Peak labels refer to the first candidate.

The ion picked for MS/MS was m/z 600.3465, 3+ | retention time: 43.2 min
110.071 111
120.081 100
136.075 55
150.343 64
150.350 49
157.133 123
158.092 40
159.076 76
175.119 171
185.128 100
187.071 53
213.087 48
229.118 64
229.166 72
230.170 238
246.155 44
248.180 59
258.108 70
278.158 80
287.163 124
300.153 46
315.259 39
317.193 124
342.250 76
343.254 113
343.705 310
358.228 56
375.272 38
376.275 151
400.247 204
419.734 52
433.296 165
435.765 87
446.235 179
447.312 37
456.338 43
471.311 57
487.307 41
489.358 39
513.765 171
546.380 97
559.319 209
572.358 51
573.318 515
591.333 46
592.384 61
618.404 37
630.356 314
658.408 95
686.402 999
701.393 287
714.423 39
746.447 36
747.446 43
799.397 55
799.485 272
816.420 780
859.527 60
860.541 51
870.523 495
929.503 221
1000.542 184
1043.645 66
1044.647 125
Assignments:
175.12 → y1 +R
246.16 → y2 +A
317.19 → y3 +A
446.24 → y4 +E
559.32 → y5 +I
630.36 → y6 +A
701.39 → y7 +A
358.23 → b1 +(+229.16)-Q
158.09 → y1-NH3
230.17 → whole tag
Leading candidate: (+229.16)-QTDLLALNAAIEAAR
Probability: 98%
Mods: a TMT 6/10/11-plex tag on the N-terminus
Elemental formula: C75[13C]4H136N21[15N]O25
Theoretical neutral mass: 1798.0152 Da
Error: +1.4 ppm
Share of listed intensity explained: 19%
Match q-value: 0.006
Neutral mass: 1798.018 Da
Order not shown by the fragments: T2-N8

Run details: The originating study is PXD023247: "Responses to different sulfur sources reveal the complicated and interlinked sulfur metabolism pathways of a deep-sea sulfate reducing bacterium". This one is from Oceanidesulfovibrio marinus. Recorded for this sample: run type: fraction series; strain: CS1; material: cells. Peptides were produced with trypsin as the protease. Instrument: Q Exactive Plus, HCD.